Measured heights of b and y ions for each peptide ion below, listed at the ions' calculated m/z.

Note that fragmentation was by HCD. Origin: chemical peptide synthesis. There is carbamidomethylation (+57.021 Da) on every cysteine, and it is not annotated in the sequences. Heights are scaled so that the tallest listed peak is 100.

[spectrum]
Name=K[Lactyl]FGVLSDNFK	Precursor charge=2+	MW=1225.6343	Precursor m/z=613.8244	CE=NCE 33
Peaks
147.113   69.1 [y1]
294.181   13.3 [y2]
348.192   28.2 [b2]
405.213   40.7 [b3]
408.224   25.7 [y3]
504.282   5.7 [b4]
523.251   7.5 [y4]
610.283   34.9 [y5]
723.367   72.3 [y6]
822.436   11.5 [y7]
879.457   100.0 [y8]
933.468   22.7 [b8]
1026.526   38.6 [y9]
1080.536   7.5 [b9]

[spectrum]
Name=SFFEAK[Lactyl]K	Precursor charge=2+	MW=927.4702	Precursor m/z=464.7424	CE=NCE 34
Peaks
147.113   17.4 [y1]
235.108   34.0 [b2]
347.229   53.8 [y2]
347.692   1.9 [y5²⁺]
382.176   1.9 [b3]
418.266   65.3 [y3]
421.226   1.0 [y6²⁺]
547.309   47.1 [y4]
694.377   100.0 [y5]
841.445   2.4 [y6]

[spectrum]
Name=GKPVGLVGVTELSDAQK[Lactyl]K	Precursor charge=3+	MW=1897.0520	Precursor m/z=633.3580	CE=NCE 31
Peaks
147.113   57.4 [y1]
220.137   7.2 [b5²⁺]
347.229   41.9 [y2]
439.266   5.4 [b5]
475.287   10.2 [y3]
546.283   3.1 [y9²⁺]
546.325   34.4 [y4]
552.350   15.9 [b6]
624.328   77.9 [y11²⁺]
651.419   2.6 [b7]
661.352   69.0 [y5]
708.440   21.6 [b8]
748.384   100.0 [y6]
776.422   23.1 [b16²⁺]
807.509   29.1 [b9]
808.449   4.2 [y15²⁺]
861.468   28.0 [y7]
876.481   4.6 [b17²⁺]
908.556   25.6 [b10]
990.510   46.9 [y8]
1037.599   10.2 [b11]
1091.558   24.0 [y9]
1346.716   2.3 [y12]
1516.822   2.3 [y14]

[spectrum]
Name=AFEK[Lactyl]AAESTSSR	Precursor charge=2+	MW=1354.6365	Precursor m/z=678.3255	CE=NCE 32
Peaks
175.119   32.2 [y1]
219.113   43.3 [b2]
262.151   5.7 [y2]
349.183   2.8 [y3]
369.175   2.2 [y7²⁺]
410.198   3.1 [b7²⁺]
450.231   13.9 [y4]
504.751   2.4 [y9²⁺]
537.263   24.6 [y5]
548.271   13.0 [b4]
619.309   8.1 [b5]
666.305   16.5 [y6]
690.346   1.0 [b6]
737.342   74.7 [y7]
808.380   100.0 [y8]
1008.496   34.6 [y9]
1137.538   15.5 [y10]

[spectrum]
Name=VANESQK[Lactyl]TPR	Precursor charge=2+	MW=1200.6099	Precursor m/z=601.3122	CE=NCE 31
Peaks
171.113   42.8 [b2]
175.119   74.6 [y1]
272.172   64.1 [y2]
285.156   46.2 [b3]
351.201   4.6 [y5²⁺]
373.219   45.2 [y3]
394.717   2.1 [y6²⁺]
414.198   7.8 [b4]
465.730   1.5 [b8²⁺]
501.230   6.2 [b5]
516.259   4.9 [y8²⁺]
551.778   6.3 [y9²⁺]
573.336   44.3 [y4]
629.289   1.9 [b6]
701.394   33.5 [y5]
788.426   100.0 [y6]
829.405   3.9 [b7]
917.469   35.6 [y7]
1031.512   48.4 [y8]
1102.549   17.0 [y9]

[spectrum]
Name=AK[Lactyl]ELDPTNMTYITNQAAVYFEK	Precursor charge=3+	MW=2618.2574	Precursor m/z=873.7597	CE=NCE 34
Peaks
147.113   35.4 [y1]
272.160   100.0 [b2]
276.155   28.7 [y2]
401.203   91.8 [b3]
423.224   48.0 [y3]
514.287   17.9 [b4]
536.753   4.0 [b9²⁺]
586.287   82.1 [y4]
629.314   65.8 [b5]
685.356   31.9 [y5]
756.393   50.1 [y6]
827.415   58.2 [b7]
827.430   58.2 [y7]
941.457   35.8 [b8]
955.488   20.7 [y8]
1069.531   31.9 [y9]
1072.498   17.0 [b9]
1170.579   71.3 [y10]
1172.562   14.7 [b20²⁺]
1173.546   13.6 [b10]
1174.559   6.7 [y20²⁺]
1283.663   28.7 [y11]
1446.726   16.7 [y12]
1449.693   6.0 [b12]
1547.774   8.3 [y13]

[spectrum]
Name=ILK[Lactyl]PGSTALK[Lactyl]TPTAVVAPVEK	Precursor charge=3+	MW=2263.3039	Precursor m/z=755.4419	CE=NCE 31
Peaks
147.113   35.5 [y1]
227.175   36.1 [b2]
272.160   19.2 [y5²⁺]
276.155   15.7 [y2]
371.229   28.4 [y7²⁺]
385.226   12.0 [b7²⁺]
427.292   77.1 [b3]
472.277   55.9 [y4]
477.287   15.2 [b9²⁺]
505.798   9.2 [y10²⁺]
543.314   26.2 [y5]
556.322   2.9 [y11²⁺]
581.366   4.4 [b5]
642.382   14.5 [y6]
741.451   19.6 [y7]
769.445   1.9 [b7]
812.488   22.8 [y8]
840.483   14.6 [b8]
953.567   9.6 [b9]
1010.588   100.0 [y10]
1019.575   0.8 [y19²⁺]
1111.636   2.1 [y11]
1254.730   2.9 [b11]
1311.752   12.6 [y12]

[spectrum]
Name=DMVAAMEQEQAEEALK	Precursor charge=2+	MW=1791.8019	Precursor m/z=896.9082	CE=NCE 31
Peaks
147.113   59.8 [y1]
247.075   100.0 [b2]
260.197   19.5 [y2]
331.234   38.4 [y3]
346.143   97.2 [b3]
417.180   46.0 [b4]
460.277   10.8 [y4]
488.217   38.9 [b5]
523.262   32.4 [y9²⁺]
589.319   9.0 [y5]
619.258   12.5 [b6]
660.356   28.3 [y6]
688.822   10.6 [y12²⁺]
724.340   16.5 [y13²⁺]
748.300   12.2 [b7]
788.415   17.9 [y7]
876.359   2.0 [b8]
917.457   21.5 [y8]
1045.516   31.1 [y9]
1174.559   28.9 [y10]
1204.497   6.2 [b11]
1305.599   25.0 [y11]
1376.636   28.7 [y12]
1447.673   19.7 [y13]
1546.742   2.1 [y14]

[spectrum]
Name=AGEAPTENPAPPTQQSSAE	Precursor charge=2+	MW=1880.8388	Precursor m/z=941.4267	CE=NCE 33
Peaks
129.066   3.2 [b2]
148.060   7.0 [y1]
219.098   7.4 [y2]
258.108   13.2 [b3]
306.130   1.7 [y3]
329.146   7.6 [b4]
393.162   2.1 [y4]
426.198   3.8 [b5]
521.220   2.1 [y5]
527.246   1.4 [b6]
649.279   1.3 [y6]
656.289   6.3 [b7]
750.326   0.7 [y7]
770.332   5.6 [b8]
847.379   4.8 [y8]
867.384   3.1 [b9]
938.421   18.0 [b10]
944.432   100.0 [y9]
1015.469   1.6 [y10]
1035.474   1.1 [b11]
1112.522   4.9 [y11]
1226.565   1.5 [y12]
1361.633   1.6 [b14]

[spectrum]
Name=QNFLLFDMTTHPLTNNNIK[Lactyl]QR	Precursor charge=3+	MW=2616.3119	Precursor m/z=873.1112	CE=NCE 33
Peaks
175.119   6.9 [y1]
243.109   15.5 [b2]
303.178   2.9 [y2]
390.177   15.7 [b3]
503.261   3.1 [b4]
503.294   4.9 [y3]
616.378   1.7 [y4]
635.349   5.9 [y10²⁺]
703.879   7.8 [y11²⁺]
723.348   1.0 [b12²⁺]
730.421   3.0 [y5]
754.402   2.7 [y12²⁺]
804.926   2.6 [y13²⁺]
830.414   0.9 [b14²⁺]
844.464   4.0 [y6]
870.446   8.3 [y14²⁺]
927.960   11.3 [y15²⁺]
958.506   7.4 [y7]
1001.478   22.6 [b17²⁺]
1001.494   22.6 [y16²⁺]
1058.020   19.6 [b18²⁺]
1058.036   19.6 [y17²⁺]
1059.554   13.8 [y8]
1114.578   8.0 [y18²⁺]
1172.638   8.0 [y9]
1188.112   6.7 [y19²⁺]
1245.134   1.8 [y20²⁺]
1269.691   100.0 [y10]
1406.750   10.6 [y11]
1507.798   3.2 [y12]
1608.845   2.3 [y13]